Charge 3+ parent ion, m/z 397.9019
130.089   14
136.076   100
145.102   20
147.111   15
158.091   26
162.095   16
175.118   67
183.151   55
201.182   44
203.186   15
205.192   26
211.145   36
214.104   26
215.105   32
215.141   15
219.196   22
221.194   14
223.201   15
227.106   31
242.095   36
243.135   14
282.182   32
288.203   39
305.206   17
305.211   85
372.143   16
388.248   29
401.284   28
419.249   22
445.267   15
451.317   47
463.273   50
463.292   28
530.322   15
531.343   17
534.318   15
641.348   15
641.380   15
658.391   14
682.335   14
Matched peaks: y1 at 175.12, y2 at 288.20, y3 at 401.28, y4 at 530.32, y5 at 658.39, b2 at 463.27, b3 at 534.32, y1-NH3 at 158.09, b2-H2O at 445.27, intact tag at 305.21
Putative peptide: (itraq8)-TGAQELLR
Reliability: 99%
Formula: C44[13C]7H90N15[15N]O16; Monoisotopic mass: 1190.6926 Da; Explained intensity: 31%; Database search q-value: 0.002; Protein's organism: Felis catus; Residues whose order the peaks leave open: T1-G2

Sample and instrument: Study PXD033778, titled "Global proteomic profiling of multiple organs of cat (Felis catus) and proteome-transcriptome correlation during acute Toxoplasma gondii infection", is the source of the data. The material is from Felis catus. Cats were orally infected with Toxoplasma gondii PRU cysts or given PBS, and six organs were harvested on day 7 post-infection. iTRAQ 8-plex proteomics compared infected and control cats in each organ. Conditions of this sample: time: 7 days post-infection. The enzyme used for digestion was trypsin. Instrument used: TripleTOF 5600.